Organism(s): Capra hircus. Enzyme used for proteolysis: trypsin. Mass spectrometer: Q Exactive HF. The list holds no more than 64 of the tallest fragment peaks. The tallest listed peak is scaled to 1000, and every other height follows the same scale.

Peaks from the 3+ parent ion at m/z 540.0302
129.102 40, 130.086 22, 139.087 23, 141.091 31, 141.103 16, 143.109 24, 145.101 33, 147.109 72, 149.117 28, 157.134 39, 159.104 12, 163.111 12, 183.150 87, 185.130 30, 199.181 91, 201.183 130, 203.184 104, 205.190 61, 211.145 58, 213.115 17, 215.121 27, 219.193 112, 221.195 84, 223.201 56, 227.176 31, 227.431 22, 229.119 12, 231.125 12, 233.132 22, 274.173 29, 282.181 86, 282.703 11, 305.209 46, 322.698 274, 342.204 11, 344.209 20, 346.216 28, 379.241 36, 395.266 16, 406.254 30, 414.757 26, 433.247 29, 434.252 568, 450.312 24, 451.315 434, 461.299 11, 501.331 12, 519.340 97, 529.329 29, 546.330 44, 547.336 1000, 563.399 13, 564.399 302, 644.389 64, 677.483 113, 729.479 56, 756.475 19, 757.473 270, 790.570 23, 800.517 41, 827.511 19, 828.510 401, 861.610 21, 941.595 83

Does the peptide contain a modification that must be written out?
Yes, this peptide carries an iTRAQ 8-plex tag on the N-terminus and an iTRAQ 8-plex tag on K9.

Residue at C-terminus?
Lysine, K.

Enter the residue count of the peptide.
9 residues in total.

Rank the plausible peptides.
{"[iTRAQ8plex]-EIPIAILLK[iTRAQ8plex]": 0.99}

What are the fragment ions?
547.336 = b2 | 434.252 = b1 | 451.315 = y1 | 828.510 = b5 | 564.399 = y2 | 757.473 = b4 | 677.483 = y3 | 519.340 = a2 | 199.181 = internal IL-28 | 183.150 = internal IP-28 | 282.181 = internal PIA | 941.595 = b6 | 644.389 = b3 | 211.145 = internal IP | 729.479 = a4 | 305.209 = tag ion | 800.517 = a5 | 227.176 = internal IL | 406.254 = a1 | 529.329 = b2-18 | 790.570 = y4 | 861.610 = y5 | 395.266 = internal IPIA | 282.703 = y2^2

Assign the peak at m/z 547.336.
Peak at m/z 547.336, assigned b2: the first 2 residues (EI), charge 1+.

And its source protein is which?
Proteasome assembly chaperone 2 (A0A8C2PBD4), residues 347 to 355 (not unique: other genes encoding it, 4).

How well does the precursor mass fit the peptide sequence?
Since the calculated m/z is 540.0303, the error works out to -0.2 ppm.